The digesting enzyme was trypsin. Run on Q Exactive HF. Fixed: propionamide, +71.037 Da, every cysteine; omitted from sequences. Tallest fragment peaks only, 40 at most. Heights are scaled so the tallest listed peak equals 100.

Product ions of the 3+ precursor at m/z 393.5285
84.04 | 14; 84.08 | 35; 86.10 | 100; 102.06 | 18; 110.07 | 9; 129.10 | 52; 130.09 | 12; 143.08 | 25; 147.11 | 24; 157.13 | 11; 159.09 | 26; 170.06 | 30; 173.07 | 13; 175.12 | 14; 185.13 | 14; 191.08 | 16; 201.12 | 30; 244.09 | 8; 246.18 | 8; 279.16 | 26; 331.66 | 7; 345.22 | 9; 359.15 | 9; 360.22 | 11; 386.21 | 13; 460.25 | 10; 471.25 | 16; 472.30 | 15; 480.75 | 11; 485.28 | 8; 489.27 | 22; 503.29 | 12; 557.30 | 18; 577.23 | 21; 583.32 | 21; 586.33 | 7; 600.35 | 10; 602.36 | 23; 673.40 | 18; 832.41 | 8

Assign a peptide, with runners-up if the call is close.
LDSSCLENVK
Probability correct: 99%

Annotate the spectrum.
147.11 is y1+, 246.18 is y2+, 360.22 is y3+, 489.27 is y4+, 577.23 is b5+, 129.10 is y1-H2O+, 130.09 is y1-NH3+, 471.25 is y4-H2O+, 201.12 is a2+, 84.04 is imm. E-H2O, 84.08 is imm. K-NH3, 86.10 is imm. L/I, 102.06 is imm. E

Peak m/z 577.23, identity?
m/z 577.23 = b5+; the first 5 residues (LDSSC), charge 1+.

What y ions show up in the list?
y1, y2, y3 and y4.